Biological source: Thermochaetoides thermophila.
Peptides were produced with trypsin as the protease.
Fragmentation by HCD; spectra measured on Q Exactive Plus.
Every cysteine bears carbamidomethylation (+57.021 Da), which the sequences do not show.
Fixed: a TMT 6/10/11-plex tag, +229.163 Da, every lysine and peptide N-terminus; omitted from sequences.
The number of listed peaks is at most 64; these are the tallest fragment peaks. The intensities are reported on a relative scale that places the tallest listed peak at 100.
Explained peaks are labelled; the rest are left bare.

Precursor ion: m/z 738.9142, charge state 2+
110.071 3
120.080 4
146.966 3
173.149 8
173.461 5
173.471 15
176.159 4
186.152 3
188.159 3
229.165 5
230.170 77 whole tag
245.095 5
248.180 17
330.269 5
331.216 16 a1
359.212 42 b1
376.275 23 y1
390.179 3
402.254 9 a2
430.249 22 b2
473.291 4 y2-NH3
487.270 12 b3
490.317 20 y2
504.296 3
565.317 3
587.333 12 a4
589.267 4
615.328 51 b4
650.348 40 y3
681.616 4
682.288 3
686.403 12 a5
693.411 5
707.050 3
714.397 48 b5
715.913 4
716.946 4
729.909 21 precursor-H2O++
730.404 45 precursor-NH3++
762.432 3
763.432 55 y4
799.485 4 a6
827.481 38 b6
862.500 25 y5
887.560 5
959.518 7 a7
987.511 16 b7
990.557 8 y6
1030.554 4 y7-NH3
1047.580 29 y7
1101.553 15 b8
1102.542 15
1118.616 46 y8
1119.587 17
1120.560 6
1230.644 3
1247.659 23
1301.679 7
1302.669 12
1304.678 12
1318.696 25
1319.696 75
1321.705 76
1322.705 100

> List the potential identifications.
EAGQVLCNK
Estimated probability: 99%

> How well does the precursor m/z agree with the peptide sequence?
By calculation the m/z is 738.9159, which means an error of -2.3 ppm.

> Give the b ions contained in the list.
b1, b2, b3, b4, b5, b6, b7 and b8.

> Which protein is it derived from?
Queuosine 5'-phosphate N-glycosylase/hydrolase (CTHT_0001740, G0RZ53, Chaetomium thermophilum), residues 193 to 201.